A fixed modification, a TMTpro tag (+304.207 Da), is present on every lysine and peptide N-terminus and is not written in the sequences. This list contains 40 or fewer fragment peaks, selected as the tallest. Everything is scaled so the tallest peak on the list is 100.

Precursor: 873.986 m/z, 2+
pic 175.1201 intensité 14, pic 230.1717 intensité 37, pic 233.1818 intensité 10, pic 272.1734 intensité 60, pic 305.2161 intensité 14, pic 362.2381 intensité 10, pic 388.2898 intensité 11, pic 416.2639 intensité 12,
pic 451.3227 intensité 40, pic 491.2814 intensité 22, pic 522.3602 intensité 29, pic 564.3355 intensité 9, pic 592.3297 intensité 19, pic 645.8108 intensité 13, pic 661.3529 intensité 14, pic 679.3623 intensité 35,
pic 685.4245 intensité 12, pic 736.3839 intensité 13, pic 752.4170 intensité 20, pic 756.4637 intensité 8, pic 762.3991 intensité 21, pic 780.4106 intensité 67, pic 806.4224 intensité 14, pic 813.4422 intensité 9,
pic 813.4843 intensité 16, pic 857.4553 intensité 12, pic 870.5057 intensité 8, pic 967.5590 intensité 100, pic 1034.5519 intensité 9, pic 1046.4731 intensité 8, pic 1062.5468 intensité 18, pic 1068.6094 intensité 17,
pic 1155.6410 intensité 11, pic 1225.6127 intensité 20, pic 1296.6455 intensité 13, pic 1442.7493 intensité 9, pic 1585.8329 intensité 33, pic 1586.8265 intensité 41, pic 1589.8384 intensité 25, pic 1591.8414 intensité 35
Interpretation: GETSTPGGAYAK - 99%
Elemental formula: C64[13C]14H125N15[15N]4O25; Theoretical neutral mass: 1745.9445 Da; Matched intensity: 60%; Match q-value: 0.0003; From protein: G-protein coupled receptor-associated sorting protein 1 (Gprasp1, Q5U4C1); Position in protein: 64-75; Observed mass: 1745.957 Da; Order taken from the database: none
Annotation: 305.2161 [tag ion]; 362.2381 [b1]; 451.3227 [y1]; 491.2814 [b2]; 522.3602 [y2]; 564.3355 [a3]; 592.3297 [b3]; 661.3529 [b4-H2O]; 679.3623 [b4]; 685.4245 [y3]; 752.4170 [a5]; 756.4637 [y4]; 762.3991 [b5-H2O]; 780.4106 [b5]; 813.4843 [y5]; 870.5057 [y6]; 967.5590 [y7]; 1034.5519 [a9]; 1062.5468 [b9]; 1068.6094 [y8]; 1155.6410 [y9]; 1225.6127 [b10]; 1296.6455 [b11]

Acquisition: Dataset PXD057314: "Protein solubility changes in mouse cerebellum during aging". organism=Mus musculus. Recorded for this sample: run type: fraction series; material: cerebellum; fraction: 64. Digestion of the proteins employed trypsin. Spectra were recorded on Orbitrap Exploris 480 using HCD fragmentation.